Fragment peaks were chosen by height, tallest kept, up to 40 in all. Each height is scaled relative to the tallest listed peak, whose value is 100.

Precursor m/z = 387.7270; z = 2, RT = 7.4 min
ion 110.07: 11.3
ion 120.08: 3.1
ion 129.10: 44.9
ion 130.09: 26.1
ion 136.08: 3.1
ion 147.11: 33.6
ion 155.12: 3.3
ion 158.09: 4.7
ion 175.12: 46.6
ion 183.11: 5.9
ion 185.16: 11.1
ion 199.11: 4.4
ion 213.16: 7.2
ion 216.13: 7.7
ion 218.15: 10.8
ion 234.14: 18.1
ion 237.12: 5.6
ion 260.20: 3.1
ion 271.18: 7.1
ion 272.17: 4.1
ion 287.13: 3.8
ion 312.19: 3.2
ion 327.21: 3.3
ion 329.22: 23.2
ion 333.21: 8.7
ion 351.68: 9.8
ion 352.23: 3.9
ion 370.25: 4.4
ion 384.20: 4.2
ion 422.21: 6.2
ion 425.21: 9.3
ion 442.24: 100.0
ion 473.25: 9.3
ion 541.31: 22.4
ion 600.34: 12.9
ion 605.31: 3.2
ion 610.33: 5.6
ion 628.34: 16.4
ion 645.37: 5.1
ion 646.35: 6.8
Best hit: RGLDVSK
Confidence in the match: 0.95
Monoisotopic mass: 773.4396 Da; Error: -0.1 ppm; Share of listed intensity explained: 59%; Bonds covered: 4 of 6; Protein: Coronin-6 (CORO6, Q6QEF8); Residues: 324-330; Residues the ladder does not order: R1-L3
Peak annotations: y1-H2O 129.10 | y1-NH3 130.09 | y1 147.11 | y2-H2O 216.13 | y2 234.14 | b3 327.21 | y3 333.21 | b4-NH3 425.21 | b4 442.24 | b5 541.31 | a6 600.34 | b6-H2O 610.33 | b6 628.34

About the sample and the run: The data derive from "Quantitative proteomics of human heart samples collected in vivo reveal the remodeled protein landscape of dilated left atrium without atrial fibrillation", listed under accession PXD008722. The sample was prepared from Homo sapiens. Sample details: material: right atrium biopsy; clinical group: mitral valve regurgitation; fraction: 3. Digest: trypsin. MS/MS on Q Exactive, fragmentation by HCD.